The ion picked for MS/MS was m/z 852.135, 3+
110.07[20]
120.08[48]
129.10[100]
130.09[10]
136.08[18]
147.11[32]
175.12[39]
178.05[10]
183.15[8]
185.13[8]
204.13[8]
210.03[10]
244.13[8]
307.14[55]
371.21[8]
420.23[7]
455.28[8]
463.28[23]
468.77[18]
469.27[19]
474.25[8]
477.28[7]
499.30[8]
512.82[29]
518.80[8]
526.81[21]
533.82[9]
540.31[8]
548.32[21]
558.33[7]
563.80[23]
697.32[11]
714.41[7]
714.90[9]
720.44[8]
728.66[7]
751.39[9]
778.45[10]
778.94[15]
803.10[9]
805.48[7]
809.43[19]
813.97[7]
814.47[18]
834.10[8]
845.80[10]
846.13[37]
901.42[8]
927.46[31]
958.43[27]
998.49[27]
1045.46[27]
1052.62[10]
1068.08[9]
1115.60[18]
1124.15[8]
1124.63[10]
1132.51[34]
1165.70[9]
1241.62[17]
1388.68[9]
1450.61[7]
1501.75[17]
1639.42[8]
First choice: VRDKLNNLVLFDKATYDKLC[+57.0215]K selected as M+1, 90%
PTMs: carbamidomethylation on C20 | Calculated monoisotopic mass: 2552.3785 Da | Explained intensity: 60% | Source protein: Small ribosomal subunit protein eS25 (RPS25, P62851) | Organism: Homo sapiens | Precursor neutral mass: 2553.383 Da (M+1 peak)
Fragment matches:
120.08	b(2)-NH3^2+
129.10	y(1)-H2O
130.09	y(1)-NH3
136.08	Imm-Y
147.11	y(1)
244.13	DK internal
307.14	y(2)
371.21	b(3)
420.23	y(3)
468.77	b(8)-NH3^2+
469.27	b(8)-NH3^2+ M+1
477.28	b(8)^2+
499.30	b(4)
526.81	b(9)^2+
548.32	y(4)
563.80	y(9)^2+
714.41	b(12)^2+
714.90	b(12)^2+ M+1
751.39	y(12)^2+
778.45	b(13)^2+
813.97	b(14)^2+
814.47	b(14)^2+ M+1
845.80	p-H2O^3+
846.13	p-NH3^3+
927.46	y(7)
998.49	y(8)
1052.62	b(9)
1115.60	b(19)-NH3^2+
1165.70	b(10)
1241.62	y(10)
1388.68	y(11)
1501.75	y(12)

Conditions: The sample was prepared from Homo sapiens. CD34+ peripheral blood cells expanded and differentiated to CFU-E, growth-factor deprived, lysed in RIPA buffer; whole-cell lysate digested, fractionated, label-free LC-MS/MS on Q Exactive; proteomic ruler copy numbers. The sample: strain: primary erythroid progenitor (CFU-E) cells; material: whole cell lysate; clinical group: healthy donor; treatment: unstimulated, growth factor deprived; method: label-free LC-MS/MS, Q Exactive. For digestion, trypsin was used. Fragmentation | HCD.